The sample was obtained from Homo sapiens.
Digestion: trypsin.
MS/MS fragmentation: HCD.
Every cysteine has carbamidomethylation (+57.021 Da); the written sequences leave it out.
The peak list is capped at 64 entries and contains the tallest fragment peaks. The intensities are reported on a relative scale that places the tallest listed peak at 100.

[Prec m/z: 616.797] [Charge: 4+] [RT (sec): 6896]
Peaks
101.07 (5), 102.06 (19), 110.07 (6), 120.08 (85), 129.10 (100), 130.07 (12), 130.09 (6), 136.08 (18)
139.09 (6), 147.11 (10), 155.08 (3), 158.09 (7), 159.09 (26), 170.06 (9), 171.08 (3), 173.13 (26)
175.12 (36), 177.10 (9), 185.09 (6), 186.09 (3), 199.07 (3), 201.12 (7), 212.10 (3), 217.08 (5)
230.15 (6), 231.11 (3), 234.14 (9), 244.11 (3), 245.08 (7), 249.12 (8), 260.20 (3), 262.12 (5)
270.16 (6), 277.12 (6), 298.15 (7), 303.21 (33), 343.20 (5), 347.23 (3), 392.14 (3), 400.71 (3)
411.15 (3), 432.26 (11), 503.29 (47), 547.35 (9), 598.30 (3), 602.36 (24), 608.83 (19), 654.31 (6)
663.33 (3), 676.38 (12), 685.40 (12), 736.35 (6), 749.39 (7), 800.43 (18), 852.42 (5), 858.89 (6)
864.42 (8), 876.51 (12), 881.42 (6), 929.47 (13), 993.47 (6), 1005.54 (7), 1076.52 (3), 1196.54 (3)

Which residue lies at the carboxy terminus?
Arginine, i.e. R.

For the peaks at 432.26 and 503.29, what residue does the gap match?
gap=71.03; residue=alanine (A); residue mass=71.04

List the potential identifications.
KWGFTKFNADEFEDM(+15.99)VAEKR, probability 0.99

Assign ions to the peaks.
imm. E at 102.06, imm. F at 120.08, b2++ at 158.09, imm. W at 159.09, y1 at 175.12, internal-NA at 186.09, internal-DE-CO at 217.08, internal-TK at 230.15, internal-FT-H2O at 231.11, internal-WG at 244.11, internal-DE at 245.08, internal-FT at 249.12, internal-FN at 262.12, internal-EF at 277.12, b2-NH3 at 298.15, y2 at 303.21, internal-DEF at 392.14, y3 at 432.26, y4 at 503.29, b10++ at 598.30, y5 at 602.36, b11-NH3++ at 654.31, y6-CH4SO at 685.40, b12++ at 736.35, y6 at 749.39, y7-CH4SO at 800.43, y14++ at 858.89, y7 at 864.42, y8-CH4SO at 929.47, y8 at 993.47

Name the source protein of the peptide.
Large ribosomal subunit protein uL16 (RPL10, P27635), residues 170 to 189.

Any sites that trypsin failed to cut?
Yes, 3: after K1, K6 and K19.

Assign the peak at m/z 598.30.
The peak at m/z 598.30 is b10++: the first 10 residues (KWGFTKFNAD), charge 2+.